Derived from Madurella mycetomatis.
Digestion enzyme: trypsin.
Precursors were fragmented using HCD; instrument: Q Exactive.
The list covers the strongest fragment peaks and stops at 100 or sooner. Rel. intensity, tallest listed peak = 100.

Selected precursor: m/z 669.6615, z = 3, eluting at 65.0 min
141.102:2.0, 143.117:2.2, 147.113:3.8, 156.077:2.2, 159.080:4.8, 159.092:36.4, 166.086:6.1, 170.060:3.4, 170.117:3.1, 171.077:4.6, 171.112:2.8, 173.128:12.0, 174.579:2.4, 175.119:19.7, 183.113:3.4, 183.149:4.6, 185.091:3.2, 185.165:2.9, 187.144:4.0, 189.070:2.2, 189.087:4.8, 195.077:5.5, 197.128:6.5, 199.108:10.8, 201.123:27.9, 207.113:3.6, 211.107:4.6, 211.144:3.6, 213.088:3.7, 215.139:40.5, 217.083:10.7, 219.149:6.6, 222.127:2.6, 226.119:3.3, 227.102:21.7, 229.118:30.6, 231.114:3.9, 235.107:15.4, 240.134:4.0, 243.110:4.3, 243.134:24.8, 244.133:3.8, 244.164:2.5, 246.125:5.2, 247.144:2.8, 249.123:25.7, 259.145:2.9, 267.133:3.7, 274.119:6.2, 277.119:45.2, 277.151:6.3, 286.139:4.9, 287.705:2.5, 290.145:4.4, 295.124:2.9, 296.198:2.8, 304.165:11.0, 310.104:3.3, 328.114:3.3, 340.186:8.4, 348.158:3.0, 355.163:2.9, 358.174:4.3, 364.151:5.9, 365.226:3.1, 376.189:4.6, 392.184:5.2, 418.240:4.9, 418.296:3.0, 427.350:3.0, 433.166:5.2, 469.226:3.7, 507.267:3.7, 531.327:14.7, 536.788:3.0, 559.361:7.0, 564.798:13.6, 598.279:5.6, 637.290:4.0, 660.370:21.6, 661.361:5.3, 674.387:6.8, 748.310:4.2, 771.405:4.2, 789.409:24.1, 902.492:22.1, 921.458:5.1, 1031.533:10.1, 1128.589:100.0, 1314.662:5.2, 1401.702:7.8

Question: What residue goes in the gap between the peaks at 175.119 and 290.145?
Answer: Observed 115.026, residue mass 115.027, matched to aspartate (D).

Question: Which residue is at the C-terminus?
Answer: R = arginine.

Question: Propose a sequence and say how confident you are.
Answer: IETDFSWPEIEELKDR
How sure: 99%

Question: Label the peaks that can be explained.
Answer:
y9	1128.589
a2	215.139
W immonium	159.092
b2	243.134
y6	789.409
y7	902.492
int PE	227.102
y5	660.370
y1	175.119
int FS	235.107
y4	531.327
y9++	564.798
int PE-CO	199.108
int TD	217.083
y8	1031.533
int PEI	340.186
y11	1401.702
int SW	274.119
int TDF	364.151
y10	1314.662
int SW-CO	246.125
y3	418.240
int TD-CO	189.087
y2	290.145
y6-H2O	771.405
int PEIE	469.226
y8-H2O++	507.267
int FS-CO	207.113

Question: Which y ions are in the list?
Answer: y1, y2, y3, y4, y5, y6, y7, y8, y9, y10 and y11.